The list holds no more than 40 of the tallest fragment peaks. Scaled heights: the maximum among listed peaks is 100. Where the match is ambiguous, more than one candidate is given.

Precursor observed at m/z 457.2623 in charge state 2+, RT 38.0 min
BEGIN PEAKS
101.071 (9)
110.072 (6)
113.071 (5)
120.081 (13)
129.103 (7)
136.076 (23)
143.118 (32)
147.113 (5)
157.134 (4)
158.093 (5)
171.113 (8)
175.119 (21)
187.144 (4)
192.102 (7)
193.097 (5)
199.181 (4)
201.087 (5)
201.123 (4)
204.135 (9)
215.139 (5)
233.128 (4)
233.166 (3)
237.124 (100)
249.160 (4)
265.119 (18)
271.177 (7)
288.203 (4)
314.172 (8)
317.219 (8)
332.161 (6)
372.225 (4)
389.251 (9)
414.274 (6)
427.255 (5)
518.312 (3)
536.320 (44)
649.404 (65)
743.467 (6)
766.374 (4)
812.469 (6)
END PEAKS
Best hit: TYIFTLR (prob. 99%)
Molecular formula: C44H68N10O11
Error: +3.4 ppm
Explained intensity: 67%
Precursor neutral mass: 912.510 Da
Identified fragments:
120.08  Imm-F
136.08  Imm-Y
158.09  y1-NH3
175.12  y1
187.14  internal-TL-CO
215.14  internal-TL
237.12  a2
265.12  b2
271.18  y2-NH3
288.20  y2
372.23  y3-NH3
389.25  y3
518.31  y4-H2O
536.32  y4
649.40  y5
812.47  y6

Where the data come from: Protease used: trypsin. What were the spectra measured on? Q Exactive.